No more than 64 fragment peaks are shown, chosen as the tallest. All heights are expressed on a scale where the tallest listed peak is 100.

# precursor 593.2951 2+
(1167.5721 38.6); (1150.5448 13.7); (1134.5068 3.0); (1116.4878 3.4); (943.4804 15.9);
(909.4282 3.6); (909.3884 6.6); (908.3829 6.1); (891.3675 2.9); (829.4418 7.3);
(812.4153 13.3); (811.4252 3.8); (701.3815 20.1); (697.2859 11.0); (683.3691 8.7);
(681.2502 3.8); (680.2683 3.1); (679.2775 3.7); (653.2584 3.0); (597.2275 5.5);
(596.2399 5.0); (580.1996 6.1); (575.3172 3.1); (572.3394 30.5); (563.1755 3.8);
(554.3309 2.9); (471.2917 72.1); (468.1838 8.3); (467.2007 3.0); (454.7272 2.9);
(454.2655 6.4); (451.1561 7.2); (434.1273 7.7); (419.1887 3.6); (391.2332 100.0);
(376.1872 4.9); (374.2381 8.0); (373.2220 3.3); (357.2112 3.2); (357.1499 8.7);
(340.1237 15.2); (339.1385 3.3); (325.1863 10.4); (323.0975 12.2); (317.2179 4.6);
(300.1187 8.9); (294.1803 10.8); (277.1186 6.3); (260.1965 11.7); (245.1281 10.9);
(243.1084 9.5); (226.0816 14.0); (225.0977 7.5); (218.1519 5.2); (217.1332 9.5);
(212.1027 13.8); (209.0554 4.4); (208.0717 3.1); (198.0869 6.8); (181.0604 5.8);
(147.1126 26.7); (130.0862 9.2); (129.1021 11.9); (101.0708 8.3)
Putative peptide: QNNQETPNLK
How sure: 0.99
Other possibilities: none in contention
PTMs: none | Calculated monoisotopic mass: 1184.5786 Da | Precursor error: -2.5 ppm | Share of listed intensity explained: 56% | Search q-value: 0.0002
Assignments:
- 101.0708: a_1
- 129.1021: y_1-H2O
- 130.0862: y_1-NH3
- 147.1126: y_1
- 212.1027: int. PN
- 225.0977: b_2-H2O
- 226.0816: b_2-NH3
- 243.1084: b_2
- 260.1965: y_2
- 325.1863: int. PNL
- 339.1385: b_3-H2O
- 340.1237: b_3-NH3
- 357.1499: b_3
- 357.2112: y_3-NH3
- 374.2381: y_3
- 454.2655: y_4-NH3
- 467.2007: b_4-H2O
- 468.1838: b_4-NH3
- 471.2917: y_4
- 554.3309: y_5-H2O
- 572.3394: y_5
- 596.2399: b_5-H2O
- 597.2275: b_5-NH3
- 683.3691: y_6-H2O
- 697.2859: b_6-H2O
- 701.3815: y_6
- 811.4252: y_7-H2O
- 812.4153: y_7-NH3
- 829.4418: y_7
- 908.3829: b_8-H2O
- 909.3884: b_8-H2O isotope
- 943.4804: y_8

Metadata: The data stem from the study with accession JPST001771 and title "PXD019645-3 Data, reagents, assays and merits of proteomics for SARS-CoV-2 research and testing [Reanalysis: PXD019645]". Experimental condition: material: cells. enzyme=trypsin. Recorded on Orbitrap Fusion Lumos.